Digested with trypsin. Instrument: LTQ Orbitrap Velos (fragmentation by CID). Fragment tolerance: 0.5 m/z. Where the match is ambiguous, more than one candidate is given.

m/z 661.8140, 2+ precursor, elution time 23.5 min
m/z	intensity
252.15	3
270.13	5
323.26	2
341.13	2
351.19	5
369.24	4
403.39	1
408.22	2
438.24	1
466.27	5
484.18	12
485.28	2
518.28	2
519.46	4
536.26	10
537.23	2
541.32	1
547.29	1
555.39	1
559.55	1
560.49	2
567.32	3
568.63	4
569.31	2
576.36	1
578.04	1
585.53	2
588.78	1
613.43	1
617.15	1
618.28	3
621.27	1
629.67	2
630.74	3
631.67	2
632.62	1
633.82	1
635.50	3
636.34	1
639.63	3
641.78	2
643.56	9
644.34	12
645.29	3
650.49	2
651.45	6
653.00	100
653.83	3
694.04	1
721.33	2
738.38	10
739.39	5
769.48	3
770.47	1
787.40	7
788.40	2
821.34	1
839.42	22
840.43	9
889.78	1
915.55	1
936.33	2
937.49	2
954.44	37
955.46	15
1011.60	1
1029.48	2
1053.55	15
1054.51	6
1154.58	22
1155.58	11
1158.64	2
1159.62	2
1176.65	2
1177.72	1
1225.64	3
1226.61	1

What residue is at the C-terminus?
Lysine, symbol K.

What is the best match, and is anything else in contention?
PATVDTSDQNFK
Confidence in the match: secure

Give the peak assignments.
653.00 -> parent-H2O++, 954.44 -> y8, 839.42 -> y7, 1154.58 -> y10, 1053.55 -> y9, 955.46 -> y8 13C, 644.34 -> a7, 484.18 -> b5, 1155.58 -> y10 13C, 536.26 -> y4, 738.38 -> y6, 840.43 -> y7 13C, 787.40 -> b8, 1054.51 -> y9 13C, 651.45 -> y5, 270.13 -> b3, 466.27 -> b5-H2O, 739.39 -> y6 13C, 351.19 -> b4-H2O, 369.24 -> b4, 252.15 -> b3-H2O, 567.32 -> b6-H2O, 769.48 -> b8-H2O, 1225.64 -> y11, 408.22 -> y3, 1158.64 -> b11-H2O, 1029.48 -> b10, 721.33 -> y6-NH3, 485.28 -> b5 13C, 788.40 -> b8 13C, 537.23 -> y4 13C, 1226.61 -> y11 13C, 770.47 -> b8-H2O 13C

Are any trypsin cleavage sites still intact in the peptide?
Missed sites: 0.

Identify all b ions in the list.
b3, b4, b5, b8 and b10.